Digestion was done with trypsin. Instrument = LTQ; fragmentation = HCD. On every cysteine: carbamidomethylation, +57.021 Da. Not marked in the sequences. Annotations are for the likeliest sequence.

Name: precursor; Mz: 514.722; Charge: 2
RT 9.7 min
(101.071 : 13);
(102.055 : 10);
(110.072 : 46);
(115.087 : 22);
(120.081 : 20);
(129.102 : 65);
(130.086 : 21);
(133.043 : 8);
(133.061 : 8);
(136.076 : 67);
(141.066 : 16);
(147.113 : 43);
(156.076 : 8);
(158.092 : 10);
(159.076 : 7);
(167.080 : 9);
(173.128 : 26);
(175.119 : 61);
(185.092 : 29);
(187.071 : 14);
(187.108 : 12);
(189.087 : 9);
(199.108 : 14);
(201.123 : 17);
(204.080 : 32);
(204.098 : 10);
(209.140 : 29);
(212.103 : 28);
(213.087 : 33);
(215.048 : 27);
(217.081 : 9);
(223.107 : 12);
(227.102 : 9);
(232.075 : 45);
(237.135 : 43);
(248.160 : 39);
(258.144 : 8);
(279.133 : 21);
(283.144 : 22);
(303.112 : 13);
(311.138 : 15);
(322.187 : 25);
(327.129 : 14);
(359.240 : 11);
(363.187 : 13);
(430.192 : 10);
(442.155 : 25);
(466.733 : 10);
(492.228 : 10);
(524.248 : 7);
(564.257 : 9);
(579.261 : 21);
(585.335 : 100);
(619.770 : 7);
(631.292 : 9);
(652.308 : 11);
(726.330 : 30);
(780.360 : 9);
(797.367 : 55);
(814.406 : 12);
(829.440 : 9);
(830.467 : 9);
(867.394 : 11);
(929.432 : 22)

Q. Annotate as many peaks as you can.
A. y1 at 147.11, y2 at 248.16, y3 at 363.19, y4 at 492.23, y5 at 579.26, y6 at 726.33, y7 at 797.37, b2 at 232.08, b3 at 303.11, y1-H2O at 129.10, y1-NH3 at 130.09, a2 at 204.08, imm(E) at 102.06, imm(F) at 120.08, imm(C(cam)) at 133.04

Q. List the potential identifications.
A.
1) ACAFSEDTK (99%)

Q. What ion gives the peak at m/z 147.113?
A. m/z 147.113 represents y1, namely the last residue (K), charge 1+.

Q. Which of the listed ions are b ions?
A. b2 and b3.